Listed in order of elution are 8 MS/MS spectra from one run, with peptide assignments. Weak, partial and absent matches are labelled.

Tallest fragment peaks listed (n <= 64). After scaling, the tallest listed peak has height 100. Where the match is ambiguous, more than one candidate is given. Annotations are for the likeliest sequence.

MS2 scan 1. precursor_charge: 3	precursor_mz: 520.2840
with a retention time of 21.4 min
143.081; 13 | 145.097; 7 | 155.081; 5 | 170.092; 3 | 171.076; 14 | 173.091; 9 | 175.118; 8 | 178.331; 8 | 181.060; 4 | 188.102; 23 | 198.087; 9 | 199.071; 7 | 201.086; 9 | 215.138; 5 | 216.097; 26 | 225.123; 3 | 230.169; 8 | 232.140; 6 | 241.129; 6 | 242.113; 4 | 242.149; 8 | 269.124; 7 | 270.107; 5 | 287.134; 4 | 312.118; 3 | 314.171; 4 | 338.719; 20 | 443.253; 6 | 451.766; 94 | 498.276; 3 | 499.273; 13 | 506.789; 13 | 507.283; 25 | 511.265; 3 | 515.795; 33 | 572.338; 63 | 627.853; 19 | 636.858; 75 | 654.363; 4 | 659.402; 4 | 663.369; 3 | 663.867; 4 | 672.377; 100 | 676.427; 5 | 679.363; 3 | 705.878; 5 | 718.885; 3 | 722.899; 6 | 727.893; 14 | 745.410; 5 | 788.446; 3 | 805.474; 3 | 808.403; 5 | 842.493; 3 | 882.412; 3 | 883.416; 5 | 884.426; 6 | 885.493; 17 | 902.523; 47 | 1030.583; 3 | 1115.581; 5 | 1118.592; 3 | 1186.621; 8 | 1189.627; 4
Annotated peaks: 672.377 (y10²⁺), 451.766 (y6²⁺), 636.858 (y9²⁺), 572.338 (y8²⁺), 902.523 (y6), 515.795 (y7²⁺), 216.097 (b2), 507.283 (y7-NH3²⁺), 188.102 (a2), 338.719 (y4²⁺), 627.853 (y9-H2O²⁺), 885.493 (y6-NH3), 506.789 (y7-H2O²⁺), 201.086 (int AE), 198.087 (b2-H2O), 173.091 (int TA), 175.118 (y1), 242.149 (int LQ), 230.169 (cleaved tag), 199.071 (b2-NH3), 145.097 (int TA-CO), 269.124 (b3-H2O), 443.253 (y6-NH3²⁺), 722.899 (y11²⁺), 155.081 (int TA-H2O), 676.427 (y4), 883.416 (b8), 270.107 (b3-NH3), 287.134 (b3), 663.867 (y10-NH3²⁺), 314.171 (int AEL), 659.402 (y4-NH3), 663.369 (y10-H2O²⁺), 1030.583 (y7), 788.446 (y5-NH3), 805.474 (y5)
Leading candidate: NTAELQPESGK(+229.16)R, high
Modifications: a TMT 6/10/11-plex tag on K11; Precursor neutral mass: 1557.830 Da

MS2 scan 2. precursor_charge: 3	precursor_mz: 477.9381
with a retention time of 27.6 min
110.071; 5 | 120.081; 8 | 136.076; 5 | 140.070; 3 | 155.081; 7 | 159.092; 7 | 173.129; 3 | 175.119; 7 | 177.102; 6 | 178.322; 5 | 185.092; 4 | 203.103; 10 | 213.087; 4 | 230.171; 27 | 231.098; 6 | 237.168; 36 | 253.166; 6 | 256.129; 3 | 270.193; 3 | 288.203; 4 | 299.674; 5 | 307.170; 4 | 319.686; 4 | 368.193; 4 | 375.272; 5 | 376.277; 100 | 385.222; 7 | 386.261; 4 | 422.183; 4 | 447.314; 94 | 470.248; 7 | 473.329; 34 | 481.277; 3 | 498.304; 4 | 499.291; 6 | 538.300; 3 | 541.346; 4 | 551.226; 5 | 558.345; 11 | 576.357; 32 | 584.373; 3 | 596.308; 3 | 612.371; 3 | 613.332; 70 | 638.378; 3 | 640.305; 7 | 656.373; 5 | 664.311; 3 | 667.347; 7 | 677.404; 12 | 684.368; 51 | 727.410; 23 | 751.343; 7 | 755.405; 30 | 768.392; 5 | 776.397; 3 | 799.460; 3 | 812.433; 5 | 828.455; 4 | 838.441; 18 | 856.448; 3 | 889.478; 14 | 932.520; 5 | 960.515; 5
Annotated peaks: 376.277 (y1), 447.314 (y2), 613.332 (b5), 684.368 (b6), 576.357 (y3), 755.405 (b7), 230.171 (cleaved tag), 727.410 (a7), 838.441 (b8-H2O), 677.404 (y4), 558.345 (y3-H2O), 203.103 (int TE-CO), 667.347 (b6-NH3), 385.222 (b3), 253.166 (b2-NH3), 231.098 (int TE), 656.373 (a6), 213.087 (int TE-H2O), 368.193 (b3-NH3), 828.455 (a8), 307.170 (b5²⁺), 498.304 (b4), 856.448 (b8), 270.193 (b2), 596.308 (b5-NH3), 481.277 (b4-NH3)
Leading candidate: IRDIDAATEAK(+229.16), high
Modifications: a TMT 6/10/11-plex tag on K11; Precursor neutral mass: 1430.792 Da

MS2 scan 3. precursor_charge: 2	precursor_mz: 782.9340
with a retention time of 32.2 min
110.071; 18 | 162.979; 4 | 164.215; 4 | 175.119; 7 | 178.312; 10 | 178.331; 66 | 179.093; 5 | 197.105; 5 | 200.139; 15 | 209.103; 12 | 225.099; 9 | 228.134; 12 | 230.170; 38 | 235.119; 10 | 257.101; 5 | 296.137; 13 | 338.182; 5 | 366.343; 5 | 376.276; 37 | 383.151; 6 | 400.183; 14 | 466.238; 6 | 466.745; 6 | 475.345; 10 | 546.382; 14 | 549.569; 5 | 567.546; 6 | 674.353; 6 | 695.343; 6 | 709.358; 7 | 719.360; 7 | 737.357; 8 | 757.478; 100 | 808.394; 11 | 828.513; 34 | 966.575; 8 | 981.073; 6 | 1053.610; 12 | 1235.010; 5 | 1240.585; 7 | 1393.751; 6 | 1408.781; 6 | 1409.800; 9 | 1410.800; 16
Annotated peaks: 757.478 (y5), 230.170 (cleaved tag), 376.276 (y1), 828.513 (y6), 110.071 (imm. H), 200.139 (a2), 400.183 (b4), 546.382 (y3), 296.137 (int SHA), 209.103 (int HA), 228.134 (b2), 808.394 (b8), 475.345 (y2), 225.099 (int SH), 737.357 (b7), 709.358 (a7), 338.182 (int ISH), 197.105 (int SH-CO)
Leading candidate: NLDGISHAPNAVK(+229.16), high
Modifications: a TMT 6/10/11-plex tag on K13; Precursor neutral mass: 1563.853 Da

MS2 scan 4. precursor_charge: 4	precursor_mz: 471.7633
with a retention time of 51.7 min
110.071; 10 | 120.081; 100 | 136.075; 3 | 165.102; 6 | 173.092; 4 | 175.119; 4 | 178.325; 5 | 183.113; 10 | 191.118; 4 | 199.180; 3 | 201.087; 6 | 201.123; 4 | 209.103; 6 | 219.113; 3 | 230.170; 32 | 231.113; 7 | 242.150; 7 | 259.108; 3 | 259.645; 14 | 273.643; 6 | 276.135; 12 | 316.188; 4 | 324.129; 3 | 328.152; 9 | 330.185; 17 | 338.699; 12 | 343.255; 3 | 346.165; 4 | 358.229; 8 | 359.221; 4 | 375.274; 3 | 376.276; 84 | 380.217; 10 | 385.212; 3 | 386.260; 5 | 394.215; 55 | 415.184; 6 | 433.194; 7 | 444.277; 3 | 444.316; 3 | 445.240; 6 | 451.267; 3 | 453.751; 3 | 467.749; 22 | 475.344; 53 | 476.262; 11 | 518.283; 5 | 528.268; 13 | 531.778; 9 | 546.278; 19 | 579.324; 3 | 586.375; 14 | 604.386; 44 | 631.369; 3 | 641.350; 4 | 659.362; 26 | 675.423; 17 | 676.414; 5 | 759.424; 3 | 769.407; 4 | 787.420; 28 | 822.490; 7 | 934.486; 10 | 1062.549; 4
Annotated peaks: 120.081 (imm. F), 376.276 (y1), 394.215 (b7²⁺), 475.344 (y2), 604.386 (y3), 230.170 (cleaved tag), 787.420 (b7), 659.362 (b6), 467.749 (b8²⁺), 546.278 (b5), 675.423 (y4), 330.185 (b6²⁺), 586.375 (y3-H2O), 528.268 (b5-H2O), 276.135 (int QF), 110.071 (imm. H), 183.113 (int SI-H2O), 934.486 (b8), 531.778 (b9²⁺), 328.152 (b3-H2O), 433.194 (b4), 822.490 (y5), 242.150 (int LQ), 201.087 (int AE), 415.184 (b4-H2O), 209.103 (b2), 273.643 (b5²⁺), 518.283 (a5), 1062.549 (b9), 641.350 (b6-H2O), 201.123 (int SI), 191.118 (int FA-CO), 173.092 (int AE-CO), 769.407 (b7-H2O), 346.165 (b3), 631.369 (a6), 385.212 (b7-H2O²⁺), 219.113 (int FA), 451.267 (int HSIL), 759.424 (a7)
Leading candidate: HAHSILQFQFAEVK(+229.16), high
Modifications: a TMT 6/10/11-plex tag on K14; Precursor neutral mass: 1883.024 Da

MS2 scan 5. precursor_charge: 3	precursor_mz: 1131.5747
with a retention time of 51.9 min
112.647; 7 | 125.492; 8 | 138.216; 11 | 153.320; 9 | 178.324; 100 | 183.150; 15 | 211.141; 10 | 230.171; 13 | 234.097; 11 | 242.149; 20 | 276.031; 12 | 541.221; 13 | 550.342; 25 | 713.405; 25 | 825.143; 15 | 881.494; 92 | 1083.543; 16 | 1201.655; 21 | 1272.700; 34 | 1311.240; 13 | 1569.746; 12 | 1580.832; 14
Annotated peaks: 881.494 (y6), 1272.700 (b10), 550.342 (y3), 713.405 (y4), 1201.655 (b9), 242.149 (b2), 1083.543 (y8), 230.171 (cleaved tag)
Leading candidate: IQVSSEK(+229.16)EAAPDAGAEPITADSDPAYSSK(+229.16), fairly high
Modifications: a TMT 6/10/11-plex tag on K7 and a TMT 6/10/11-plex tag on K29; Precursor neutral mass: 3391.702 Da

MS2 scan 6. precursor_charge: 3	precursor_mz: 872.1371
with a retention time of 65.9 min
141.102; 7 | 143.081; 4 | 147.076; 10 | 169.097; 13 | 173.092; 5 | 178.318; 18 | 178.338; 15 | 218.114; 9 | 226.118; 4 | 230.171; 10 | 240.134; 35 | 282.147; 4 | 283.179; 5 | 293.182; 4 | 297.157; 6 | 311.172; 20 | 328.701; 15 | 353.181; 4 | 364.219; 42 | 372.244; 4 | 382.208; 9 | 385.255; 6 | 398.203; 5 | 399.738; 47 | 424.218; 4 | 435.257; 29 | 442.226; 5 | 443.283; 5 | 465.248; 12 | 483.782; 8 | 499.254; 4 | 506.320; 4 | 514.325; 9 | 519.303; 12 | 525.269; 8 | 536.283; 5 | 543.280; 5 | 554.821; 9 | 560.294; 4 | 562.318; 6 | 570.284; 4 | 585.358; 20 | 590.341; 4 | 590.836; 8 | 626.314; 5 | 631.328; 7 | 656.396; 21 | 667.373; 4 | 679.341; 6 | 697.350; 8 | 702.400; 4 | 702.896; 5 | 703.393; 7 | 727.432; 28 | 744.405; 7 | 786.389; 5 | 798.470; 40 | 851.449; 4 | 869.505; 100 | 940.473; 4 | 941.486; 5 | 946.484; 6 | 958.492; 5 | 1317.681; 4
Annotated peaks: 585.358 (b5), 230.171 (cleaved tag), 514.325 (b4), 744.405 (y13²⁺), 443.283 (b3), 372.244 (b2)
Leading candidate: (+229.16)-AAAAAWEEPSSGNGTARAGPRK(+229.16) isolated at M+1, low
Precursor neutral mass: 2613.389 Da (M+1 peak)

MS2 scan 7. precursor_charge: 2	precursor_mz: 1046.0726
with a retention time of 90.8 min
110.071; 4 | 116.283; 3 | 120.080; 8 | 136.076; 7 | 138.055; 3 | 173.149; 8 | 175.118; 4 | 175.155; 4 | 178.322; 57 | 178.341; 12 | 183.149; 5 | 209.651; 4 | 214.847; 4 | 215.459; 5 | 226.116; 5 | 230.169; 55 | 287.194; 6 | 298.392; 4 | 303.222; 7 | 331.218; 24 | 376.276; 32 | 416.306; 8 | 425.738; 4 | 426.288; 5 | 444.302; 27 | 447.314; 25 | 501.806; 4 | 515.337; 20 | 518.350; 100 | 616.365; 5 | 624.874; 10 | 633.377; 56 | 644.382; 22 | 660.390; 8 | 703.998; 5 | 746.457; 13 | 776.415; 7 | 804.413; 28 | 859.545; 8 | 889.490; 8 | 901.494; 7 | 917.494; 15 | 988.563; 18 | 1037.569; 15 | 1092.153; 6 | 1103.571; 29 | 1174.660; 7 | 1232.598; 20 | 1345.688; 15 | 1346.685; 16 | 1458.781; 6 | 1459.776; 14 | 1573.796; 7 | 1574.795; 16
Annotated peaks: 518.350 (y3), 633.377 (y4), 230.169 (cleaved tag), 376.276 (y1), 804.413 (b5), 444.302 (b2), 447.314 (y2), 331.218 (b1), 644.382 (b4), 515.337 (b3), 1232.598 (b9), 1346.685 (b10 iso1), 917.494 (b6), 1345.688 (b10), 1037.569 (parent-NH3²⁺), 746.457 (y5), 859.545 (y6), 416.306 (a2), 776.415 (a5), 303.222 (a1), 1174.660 (y9), 1573.796 (b12), 1458.781 (b11), 426.288 (b2-H2O)
Leading candidate: (+229.16)-TIAEC(+57.02)LADELIN(+0.98)AAK(+229.16), high
Modifications: a TMT 6/10/11-plex tag on the N-terminus, carbamidomethylation on C5, deamidation on N12 and a TMT 6/10/11-plex tag on K15; Precursor neutral mass: 2090.131 Da

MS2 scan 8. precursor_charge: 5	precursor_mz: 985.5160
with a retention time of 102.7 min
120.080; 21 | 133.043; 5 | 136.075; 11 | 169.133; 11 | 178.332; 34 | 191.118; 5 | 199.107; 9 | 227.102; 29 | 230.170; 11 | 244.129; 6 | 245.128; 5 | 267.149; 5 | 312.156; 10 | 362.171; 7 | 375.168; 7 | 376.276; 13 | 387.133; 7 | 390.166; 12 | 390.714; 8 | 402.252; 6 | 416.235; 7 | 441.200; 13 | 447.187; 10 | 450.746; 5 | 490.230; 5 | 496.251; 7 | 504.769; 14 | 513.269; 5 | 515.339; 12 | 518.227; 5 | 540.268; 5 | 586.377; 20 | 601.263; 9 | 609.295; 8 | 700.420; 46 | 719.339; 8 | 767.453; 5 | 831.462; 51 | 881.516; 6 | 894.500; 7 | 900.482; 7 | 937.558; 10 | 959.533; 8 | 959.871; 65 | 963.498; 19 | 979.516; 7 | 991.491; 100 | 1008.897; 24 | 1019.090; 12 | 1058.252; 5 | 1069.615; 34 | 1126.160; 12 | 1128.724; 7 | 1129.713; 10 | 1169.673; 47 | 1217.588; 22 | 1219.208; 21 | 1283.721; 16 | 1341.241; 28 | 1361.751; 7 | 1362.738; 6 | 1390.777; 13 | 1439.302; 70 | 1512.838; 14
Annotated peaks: 991.491 (b7), 1439.302 (y21²⁺), 959.871 (y21³⁺), 831.462 (b6), 1169.673 (y16²⁺), 700.420 (b5), 1069.615 (y14²⁺), 227.102 (int PE), 1341.241 (y19²⁺), 1008.897 (y22³⁺), 1217.588 (b9), 1219.208 (y17²⁺), 120.080 (imm. F), 586.377 (b4), 963.498 (a7), 1283.721 (y18²⁺), 1512.838 (y22²⁺), 441.200 (int PVDE), 1390.777 (y20²⁺), 376.276 (y1), 1126.160 (y15²⁺), 515.339 (b3), 390.166 (int PEY), 1019.090 (y13²⁺), 230.170 (cleaved tag), 136.075 (imm. Y), 447.187 (int PEYG), 312.156 (int PVD), 937.558 (y12²⁺), 199.107 (int PE-CO), 387.133 (int C(+57.02)PE), 894.500 (y19³⁺), 402.252 (b2), 244.129 (int ATA), 540.268 (int PVDEV), 245.128 (int FP), 518.227 (int PEYGA), 767.453 (y9²⁺), 133.043 (imm. C(cam))
Leading candidate: (+229.16)-ATIANMC(+57.02)PEYGATAAFFPVDEVSITYLVQTGRDEEK(+229.16)LK(+229.16) isolated at M+1, high
Modifications: a TMT 6/10/11-plex tag on the N-terminus, carbamidomethylation on C7, a TMT 6/10/11-plex tag on K36 and a TMT 6/10/11-plex tag on K38; Precursor neutral mass: 4922.544 Da (M+1 peak)

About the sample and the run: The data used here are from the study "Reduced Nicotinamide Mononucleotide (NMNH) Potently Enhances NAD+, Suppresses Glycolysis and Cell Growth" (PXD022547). Material from Homo sapiens was analysed. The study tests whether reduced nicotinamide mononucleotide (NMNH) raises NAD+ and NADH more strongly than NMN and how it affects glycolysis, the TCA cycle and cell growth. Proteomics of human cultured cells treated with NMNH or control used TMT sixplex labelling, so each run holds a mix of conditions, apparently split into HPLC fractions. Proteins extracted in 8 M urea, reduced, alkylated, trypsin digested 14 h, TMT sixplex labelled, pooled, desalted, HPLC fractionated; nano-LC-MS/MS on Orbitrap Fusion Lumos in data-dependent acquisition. Recorded for this sample: material: cultured cells. Proteins were digested with trypsin. Instrument: Orbitrap Fusion Lumos; fragmentation: HCD.